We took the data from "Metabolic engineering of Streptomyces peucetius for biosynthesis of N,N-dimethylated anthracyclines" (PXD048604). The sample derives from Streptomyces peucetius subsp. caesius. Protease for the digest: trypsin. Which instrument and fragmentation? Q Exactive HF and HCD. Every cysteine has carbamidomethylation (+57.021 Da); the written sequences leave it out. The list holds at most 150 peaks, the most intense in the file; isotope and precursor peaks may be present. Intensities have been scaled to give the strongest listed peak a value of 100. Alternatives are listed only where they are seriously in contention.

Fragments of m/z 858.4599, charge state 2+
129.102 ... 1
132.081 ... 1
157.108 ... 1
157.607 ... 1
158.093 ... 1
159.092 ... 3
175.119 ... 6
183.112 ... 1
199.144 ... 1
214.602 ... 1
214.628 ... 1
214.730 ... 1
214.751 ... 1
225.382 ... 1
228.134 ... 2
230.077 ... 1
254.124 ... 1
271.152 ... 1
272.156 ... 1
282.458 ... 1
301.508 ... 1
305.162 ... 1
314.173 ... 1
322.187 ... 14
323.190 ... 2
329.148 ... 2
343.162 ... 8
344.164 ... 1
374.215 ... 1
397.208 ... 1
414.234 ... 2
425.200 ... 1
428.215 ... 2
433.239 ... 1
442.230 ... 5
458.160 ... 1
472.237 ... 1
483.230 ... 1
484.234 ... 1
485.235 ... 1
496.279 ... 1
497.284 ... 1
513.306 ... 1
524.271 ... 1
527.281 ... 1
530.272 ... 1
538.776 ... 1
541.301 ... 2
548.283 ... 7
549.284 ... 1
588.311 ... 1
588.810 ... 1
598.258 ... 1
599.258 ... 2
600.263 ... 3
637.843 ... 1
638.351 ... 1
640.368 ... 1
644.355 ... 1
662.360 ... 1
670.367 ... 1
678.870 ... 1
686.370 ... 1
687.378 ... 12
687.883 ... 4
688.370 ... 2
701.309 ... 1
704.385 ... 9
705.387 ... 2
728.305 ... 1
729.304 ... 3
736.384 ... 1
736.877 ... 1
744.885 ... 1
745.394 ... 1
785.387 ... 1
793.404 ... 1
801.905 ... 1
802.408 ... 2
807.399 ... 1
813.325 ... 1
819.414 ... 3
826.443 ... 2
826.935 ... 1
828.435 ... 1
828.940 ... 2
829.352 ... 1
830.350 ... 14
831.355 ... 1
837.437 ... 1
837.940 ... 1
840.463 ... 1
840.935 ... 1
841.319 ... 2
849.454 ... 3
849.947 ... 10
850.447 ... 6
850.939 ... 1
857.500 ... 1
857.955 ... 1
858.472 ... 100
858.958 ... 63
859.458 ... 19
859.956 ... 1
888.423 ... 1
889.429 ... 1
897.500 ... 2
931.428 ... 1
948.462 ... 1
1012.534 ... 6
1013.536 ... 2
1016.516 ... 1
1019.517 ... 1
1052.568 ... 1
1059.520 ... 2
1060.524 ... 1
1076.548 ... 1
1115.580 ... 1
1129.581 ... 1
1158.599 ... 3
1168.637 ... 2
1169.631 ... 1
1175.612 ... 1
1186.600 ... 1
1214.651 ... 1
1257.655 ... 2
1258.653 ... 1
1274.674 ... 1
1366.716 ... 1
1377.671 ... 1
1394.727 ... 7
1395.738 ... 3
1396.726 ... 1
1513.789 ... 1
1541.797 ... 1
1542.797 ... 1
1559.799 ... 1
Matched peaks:
157.108	y1-H2O
158.093	y1-NH3
175.119	y1
199.144	internal VV
228.134	b2
230.077	internal ND
305.162	y2-NH3
314.173	internal DVV
322.187	y2
323.190	y2 iso1
329.148	internal NDV
343.162	b3
344.164	b3 iso1
414.234	a4
425.200	b4-NH3
428.215	internal NDVV
442.230	b4
472.237	internal VKED
513.306	a5
524.271	b5-NH3
530.272	y4-H2O
538.776	y8++
541.301	b5
548.283	y4
549.284	y4 iso1
588.311	y9++
588.810	y9++ iso1
637.843	y10++
638.351	y10++ iso1
640.368	b6
678.870	y11-NH3++
686.370	y5-H2O
687.378	y11++
687.883	y11++ iso1
704.385	y5
705.387	y5 iso1
736.384	y12-NH3++
744.885	y12++
793.404	y13-NH3++
801.905	y13++
802.408	y13++ iso1
819.414	y6
849.454	precursor-H2O++
849.947	precursor-NH3++
850.447	precursor-NH3++ iso1
897.500	b8
931.428	y7-NH3
948.462	y7
1012.534	b9
1013.536	b9 iso1
1059.520	y8-NH3
1060.524	y8-NH3 iso1
1076.548	y8
1158.599	y9-NH3
1168.637	b10
1169.631	b10 iso1
1175.612	y9
1257.655	y10-NH3
1258.653	y10-NH3 iso1
1274.674	y10
1394.727	b12
1395.738	b12 iso1
1541.797	b13
1542.797	b13 iso1
Assignment: LNDVVVKEDRPEFR
Confidence in the match: 99%
PTMs: none | Calculated mass: 1714.9002 Da | Precursor mass error: +2.9 ppm | Bonds covered: 12 of 13 | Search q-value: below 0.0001 | Measured neutral mass: 1714.905 Da | Order not shown by the fragments: P11-E12